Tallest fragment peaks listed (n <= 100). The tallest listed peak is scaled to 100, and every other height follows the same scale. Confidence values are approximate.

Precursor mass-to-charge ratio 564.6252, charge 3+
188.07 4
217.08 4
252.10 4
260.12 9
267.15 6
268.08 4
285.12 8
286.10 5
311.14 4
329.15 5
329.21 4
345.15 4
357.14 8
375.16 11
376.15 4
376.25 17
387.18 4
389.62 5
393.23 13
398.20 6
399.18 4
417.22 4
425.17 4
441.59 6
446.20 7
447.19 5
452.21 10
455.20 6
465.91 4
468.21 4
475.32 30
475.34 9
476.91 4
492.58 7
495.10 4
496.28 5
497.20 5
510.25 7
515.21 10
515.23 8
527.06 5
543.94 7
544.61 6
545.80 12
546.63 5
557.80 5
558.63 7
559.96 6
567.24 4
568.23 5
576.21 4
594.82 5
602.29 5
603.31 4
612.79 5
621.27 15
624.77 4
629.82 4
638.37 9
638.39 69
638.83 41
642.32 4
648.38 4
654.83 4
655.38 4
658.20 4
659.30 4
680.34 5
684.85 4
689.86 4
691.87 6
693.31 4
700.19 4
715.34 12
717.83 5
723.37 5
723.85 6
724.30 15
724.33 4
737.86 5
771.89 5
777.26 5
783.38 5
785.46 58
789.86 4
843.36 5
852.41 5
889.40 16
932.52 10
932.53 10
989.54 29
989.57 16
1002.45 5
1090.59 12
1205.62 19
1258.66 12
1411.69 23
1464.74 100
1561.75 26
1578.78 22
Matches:
* LNSTADTGFFYVTKK (high)
Mods: none
Theoretical neutral mass: 1690.8566 Da
Mass error: -1.7 ppm
Intensity explained: 55%
Bond coverage: 11 of 14
Protein match: Large ribosomal subunit protein bL33 (rpmG, B8GZL9)
Residues: 11-25
Organism: Caulobacter vibrioides
Neutral mass: 1690.854 Da
Stretches of unproven order: S3-T4, T13-K15
Marked peaks:
mz,ion
217.08,internal-DT
260.12,internal-STA
311.14,internal-FY
376.25,y3
393.23,y6 2+
398.20,b4-H2O
475.32,y4
515.23,internal-GFFY
545.80,y9 2+
558.63,prec-H2O 3+
602.29,b6
603.31,y10 2+
629.82,y11-H2O 2+
638.39,y5
638.83,y11 2+
680.34,y12-H2O 2+
785.46,y6
889.40,b9-H2O
932.53,y7
989.54,y8
1090.59,y9
1205.62,y10
1258.66,y11-H2O
1464.74,y13
1561.75,y14-NH3
1578.78,y14

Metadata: This one is from Caulobacter vibrioides NA1000. The proteins had been digested by trypsin. Data acquired on timsTOF Pro.